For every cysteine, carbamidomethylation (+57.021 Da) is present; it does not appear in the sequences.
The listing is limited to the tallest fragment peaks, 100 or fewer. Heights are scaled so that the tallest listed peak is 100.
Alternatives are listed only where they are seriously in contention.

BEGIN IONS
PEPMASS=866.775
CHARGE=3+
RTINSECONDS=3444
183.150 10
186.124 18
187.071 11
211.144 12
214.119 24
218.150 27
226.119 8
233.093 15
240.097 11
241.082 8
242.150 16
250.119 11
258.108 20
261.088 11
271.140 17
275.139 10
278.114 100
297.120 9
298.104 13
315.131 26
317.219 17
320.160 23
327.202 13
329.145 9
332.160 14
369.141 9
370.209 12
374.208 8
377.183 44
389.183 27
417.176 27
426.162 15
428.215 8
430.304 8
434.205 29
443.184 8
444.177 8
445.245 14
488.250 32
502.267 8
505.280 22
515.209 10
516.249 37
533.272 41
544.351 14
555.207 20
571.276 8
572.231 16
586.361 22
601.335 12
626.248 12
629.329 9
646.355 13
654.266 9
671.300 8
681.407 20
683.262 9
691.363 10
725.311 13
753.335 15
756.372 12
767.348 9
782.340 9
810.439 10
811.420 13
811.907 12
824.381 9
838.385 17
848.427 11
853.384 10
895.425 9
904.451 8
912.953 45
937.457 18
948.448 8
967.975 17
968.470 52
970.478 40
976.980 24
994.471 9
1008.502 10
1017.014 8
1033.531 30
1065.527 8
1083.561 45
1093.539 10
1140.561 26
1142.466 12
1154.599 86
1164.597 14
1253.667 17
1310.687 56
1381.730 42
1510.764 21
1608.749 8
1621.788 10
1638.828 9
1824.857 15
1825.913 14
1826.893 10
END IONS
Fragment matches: y(2) +AK at 218.150, y(3) +V at 317.219, y(4) +L at 430.304, y(5) +N at 544.351, y(6) +H at 681.407, y(7) +E at 810.439, y(8) +C at 970.478, y(9) +L at 1083.561, y(10) +A at 1154.599, y(11) +V at 1253.667, y(12) +G at 1310.687, y(13) +A at 1381.730, y(13)++ at 691.363, y(14) +E at 1510.764, y(15) +Q at 1638.828, y(17)++ +GE at 912.953, y(18)++ +Q at 976.980, y(19)++ +I at 1033.531, b(3) +GVY at 320.160, b(4) +N at 434.205, b(5) +V at 533.272, b(6) +I at 646.355, y(15)-NH3 at 1621.788, y(18)-H2O++ at 967.975, y(18)-NH3++ at 968.470, b(4)-NH3 at 417.176, b(5)-NH3 at 516.249, b(6)-NH3 at 629.329, a(5) at 505.280, int NV-CO at 186.124, int GE at 187.071, int NV at 214.119, int EQ-H2O at 240.097, int IQ at 242.150, int YN-CO at 250.119, int EQ at 258.108, int YN at 278.114, int QGE-H2O at 297.120, int QGE at 315.131, int NVI at 327.202, int QEA at 329.145, int VYN at 377.183, int IQGE at 428.215
Matches:
1. GVYNVIQGEQEAGVALCEHNLVAK - 0.99
Monoisotopic mass: 2597.2908 Da | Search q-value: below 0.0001 | Stretches of unproven order: G1-Y3, G8-E9, A23-K24

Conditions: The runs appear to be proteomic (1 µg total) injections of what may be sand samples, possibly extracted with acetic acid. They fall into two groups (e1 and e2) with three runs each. The digest was prepared with trypsin. Frag. method: HCD.